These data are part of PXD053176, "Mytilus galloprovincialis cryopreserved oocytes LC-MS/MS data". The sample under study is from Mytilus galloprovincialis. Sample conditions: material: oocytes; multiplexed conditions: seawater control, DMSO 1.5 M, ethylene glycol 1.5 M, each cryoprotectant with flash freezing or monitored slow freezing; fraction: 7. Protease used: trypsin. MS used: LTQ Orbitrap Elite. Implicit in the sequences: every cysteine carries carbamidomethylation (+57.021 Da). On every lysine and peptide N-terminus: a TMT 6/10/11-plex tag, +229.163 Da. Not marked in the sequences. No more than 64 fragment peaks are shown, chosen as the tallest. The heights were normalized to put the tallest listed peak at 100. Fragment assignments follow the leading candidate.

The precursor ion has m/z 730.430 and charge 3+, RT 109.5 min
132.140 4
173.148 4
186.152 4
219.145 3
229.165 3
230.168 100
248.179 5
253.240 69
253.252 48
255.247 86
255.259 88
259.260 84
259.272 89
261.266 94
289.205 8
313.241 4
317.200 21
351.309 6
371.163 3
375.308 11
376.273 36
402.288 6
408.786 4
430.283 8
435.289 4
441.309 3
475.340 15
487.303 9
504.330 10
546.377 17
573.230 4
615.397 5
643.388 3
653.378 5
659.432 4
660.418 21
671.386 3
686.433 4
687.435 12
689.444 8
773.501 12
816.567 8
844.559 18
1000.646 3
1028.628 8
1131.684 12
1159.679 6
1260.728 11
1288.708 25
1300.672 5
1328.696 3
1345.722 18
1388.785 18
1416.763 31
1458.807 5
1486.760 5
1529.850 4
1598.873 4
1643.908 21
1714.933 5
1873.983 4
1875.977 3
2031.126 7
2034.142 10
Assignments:
intact tag 230.168
a1 289.205
b1 317.200
y1 376.273
a2 402.288
b2 430.283
y2 475.340
b3 487.303
y3 546.377
internal PSMEQ 573.230
y4-NH3 643.388
y4 660.418
y5 773.501
a4 816.567
b4 844.559
a7 1131.684
b7 1159.679
y10-NH3 1328.696
y10 1345.722
b10 1529.850
b11 1643.908
b12 1714.933
Proposed peptide: SLGKPSMEQLNAVK 99%
Elemental formula: C88[13C]12H172N21[15N]3O27S
Calculated monoisotopic mass: 2188.2858 Da
Backbone bonds with an ion: 10 of 13
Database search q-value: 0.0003
Species: Mytilus galloprovincialis
Neutral mass: 2188.268 Da
Order not fixed by the main ion series: P5-M7, E8-Q9